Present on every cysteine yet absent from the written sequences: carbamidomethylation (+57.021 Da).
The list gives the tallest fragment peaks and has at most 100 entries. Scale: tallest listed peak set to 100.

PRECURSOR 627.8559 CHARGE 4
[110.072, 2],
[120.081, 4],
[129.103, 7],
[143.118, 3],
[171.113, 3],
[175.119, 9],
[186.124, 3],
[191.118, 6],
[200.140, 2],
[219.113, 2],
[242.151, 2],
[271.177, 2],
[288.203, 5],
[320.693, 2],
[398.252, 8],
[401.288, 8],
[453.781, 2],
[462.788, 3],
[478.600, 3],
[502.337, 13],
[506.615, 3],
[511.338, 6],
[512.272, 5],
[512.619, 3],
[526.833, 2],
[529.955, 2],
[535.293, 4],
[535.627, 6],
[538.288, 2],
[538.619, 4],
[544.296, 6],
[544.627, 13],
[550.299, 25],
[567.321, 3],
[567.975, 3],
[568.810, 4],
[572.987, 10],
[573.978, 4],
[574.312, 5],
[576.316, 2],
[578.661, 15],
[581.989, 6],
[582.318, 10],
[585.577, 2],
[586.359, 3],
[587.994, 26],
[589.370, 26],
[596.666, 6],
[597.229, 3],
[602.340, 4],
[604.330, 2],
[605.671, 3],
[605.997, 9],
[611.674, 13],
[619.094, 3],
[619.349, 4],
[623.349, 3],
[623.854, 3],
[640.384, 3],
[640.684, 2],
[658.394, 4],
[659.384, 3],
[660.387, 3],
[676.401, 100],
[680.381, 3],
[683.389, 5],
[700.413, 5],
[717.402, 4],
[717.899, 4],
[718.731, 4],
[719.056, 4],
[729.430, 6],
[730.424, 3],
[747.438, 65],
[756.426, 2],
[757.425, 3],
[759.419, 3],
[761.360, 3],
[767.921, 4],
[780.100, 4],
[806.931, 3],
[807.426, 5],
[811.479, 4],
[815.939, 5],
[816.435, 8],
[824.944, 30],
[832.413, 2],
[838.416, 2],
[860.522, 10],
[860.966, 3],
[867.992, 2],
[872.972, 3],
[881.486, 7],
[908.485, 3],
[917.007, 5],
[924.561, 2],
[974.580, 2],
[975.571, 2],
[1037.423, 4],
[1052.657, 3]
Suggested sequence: RGLALDGKLKHEDTNLASSTLLR (confidence 50%) / RGLALDGKLKHEDTNLASSTIIR (confidence 50%)
Measured neutral mass: 2507.394 Da
Annotated peaks (top candidate):
mz,ion
110.072,immonium H
143.118,GL-CO internal
171.113,GL internal
175.119,y(1)
186.124,GK internal
191.118,b(4)-NH3²⁺
242.151,GLA internal
271.177,y(2)-NH3
288.203,y(2)
398.252,b(4)
401.288,y(3)
453.781,b(9)-H2O²⁺
462.788,b(9)²⁺
478.600,b(13)³⁺
502.337,y(4)
511.338,b(5)
526.833,b(10)²⁺
550.299,b(15)³⁺
586.359,b(11)-H2O²⁺
587.994,b(16)³⁺
589.370,y(5)
611.674,b(17)³⁺
623.349,p-H2O⁴⁺
640.684,b(18)³⁺
658.394,y(6)-H2O
676.401,y(6)
683.389,b(7)
717.402,b(13)²⁺
717.899,b(13)²⁺+i
729.430,y(7)-H2O
747.438,y(7)
767.921,b(14)²⁺
811.479,b(8)
815.939,b(15)-H2O²⁺
816.435,b(15)-NH3²⁺
824.944,b(15)²⁺
860.522,y(8)
872.972,b(16)-NH3²⁺
881.486,b(16)²⁺
908.485,b(17)-NH3²⁺
917.007,b(17)²⁺
924.561,b(9)
1052.657,b(10)

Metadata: Species sampled: Homo sapiens. The sample was digested using trypsin. The fragments were produced by HCD.